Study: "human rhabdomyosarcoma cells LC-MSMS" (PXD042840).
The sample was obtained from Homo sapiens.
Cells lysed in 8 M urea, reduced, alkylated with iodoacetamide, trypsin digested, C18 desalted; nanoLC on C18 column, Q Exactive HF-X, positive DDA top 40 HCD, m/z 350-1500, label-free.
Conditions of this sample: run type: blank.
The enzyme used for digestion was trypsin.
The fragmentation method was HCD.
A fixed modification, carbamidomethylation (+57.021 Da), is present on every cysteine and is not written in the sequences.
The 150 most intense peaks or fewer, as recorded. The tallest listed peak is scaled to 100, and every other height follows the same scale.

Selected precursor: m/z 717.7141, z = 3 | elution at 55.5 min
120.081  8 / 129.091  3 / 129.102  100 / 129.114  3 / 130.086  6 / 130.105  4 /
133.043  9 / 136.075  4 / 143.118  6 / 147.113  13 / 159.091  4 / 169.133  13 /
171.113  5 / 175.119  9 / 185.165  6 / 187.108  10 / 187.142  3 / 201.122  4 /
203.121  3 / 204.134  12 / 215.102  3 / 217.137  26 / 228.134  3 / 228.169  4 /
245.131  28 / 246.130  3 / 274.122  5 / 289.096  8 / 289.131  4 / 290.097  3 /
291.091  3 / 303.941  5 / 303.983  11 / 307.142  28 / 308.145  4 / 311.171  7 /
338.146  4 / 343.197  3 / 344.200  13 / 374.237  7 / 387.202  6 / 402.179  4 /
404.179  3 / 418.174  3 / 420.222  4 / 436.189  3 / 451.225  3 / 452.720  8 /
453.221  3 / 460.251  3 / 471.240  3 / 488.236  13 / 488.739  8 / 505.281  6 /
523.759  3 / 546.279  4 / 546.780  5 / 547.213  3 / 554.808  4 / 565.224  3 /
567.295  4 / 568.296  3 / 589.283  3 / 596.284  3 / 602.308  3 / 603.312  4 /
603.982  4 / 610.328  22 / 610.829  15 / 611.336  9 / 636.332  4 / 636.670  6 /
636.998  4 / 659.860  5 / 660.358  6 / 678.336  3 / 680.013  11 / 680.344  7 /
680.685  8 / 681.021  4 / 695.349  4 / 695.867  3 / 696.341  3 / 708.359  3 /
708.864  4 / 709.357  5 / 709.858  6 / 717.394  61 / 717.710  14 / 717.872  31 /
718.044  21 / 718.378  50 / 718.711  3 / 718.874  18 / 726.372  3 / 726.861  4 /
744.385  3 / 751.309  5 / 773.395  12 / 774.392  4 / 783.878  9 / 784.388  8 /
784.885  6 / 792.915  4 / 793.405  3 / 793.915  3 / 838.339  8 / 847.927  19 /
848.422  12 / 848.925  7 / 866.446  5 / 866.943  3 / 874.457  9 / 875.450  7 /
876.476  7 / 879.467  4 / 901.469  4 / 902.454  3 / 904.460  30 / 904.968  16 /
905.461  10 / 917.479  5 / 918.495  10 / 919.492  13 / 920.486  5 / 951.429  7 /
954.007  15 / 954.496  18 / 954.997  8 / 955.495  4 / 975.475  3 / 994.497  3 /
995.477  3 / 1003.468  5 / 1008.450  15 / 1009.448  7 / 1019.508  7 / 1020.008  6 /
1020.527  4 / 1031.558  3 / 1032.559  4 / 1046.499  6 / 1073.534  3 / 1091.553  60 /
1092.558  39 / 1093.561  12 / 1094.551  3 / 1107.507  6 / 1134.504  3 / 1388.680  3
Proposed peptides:
1) IMVIKDIEREDIEFICK - 99%
Elemental formula: C95H159N23O29S2
Calculated mass: 2150.1115 Da
Precursor mass error: +4.1 ppm
Protein's organism: Homo sapiens
Labelled peaks: 147.113 y1, 307.142 y2, 420.222 y3, 567.295 y4, 696.341 y5, 726.372 y11++, 783.878 y12++, 847.927 y13++, 904.460 y14++, 603.312 y14+++, 954.007 y15++, 636.332 y15+++, 1019.508 y16++, 680.013 y16+++, 245.131 b2, 344.200 b3, 792.915 b13++, 866.446 b14++, 129.102 y1-H2O, 130.086 y1-NH3, 289.131 y2-H2O, 678.336 y5-H2O, 596.284 y9-H2O++, 994.497 b16-NH3++, 217.137 a2, 717.710 precursor+++, 120.081 immonium F, 129.114 immonium R, 133.043 immonium C(cam), 130.105 y1-H2O 13C, 308.145 y2 13C, 636.670 y15+++ 13C, 680.344 y16+++ 13C, 680.685 y16+++ 13C2, 681.021 y16+++ 13C3, 718.044 precursor+++ 13C, 718.378 precursor+++ 13C2, 718.711 precursor+++ 13C3, 848.422 y13++ 13C, 848.925 y13++ 13C2, 866.943 b14++ 13C, 904.968 y14++ 13C, 1020.008 y16++ 13C
Likely also present: EAHLPPGAMAAVGLSWEECK, charge 3, m/z 718.35; its peaks: 338.146 b3, 565.224 y4, 751.309 y5, 773.395 b8, 838.339 y6, 975.475 b10, 1008.450 y8, 1107.507 y9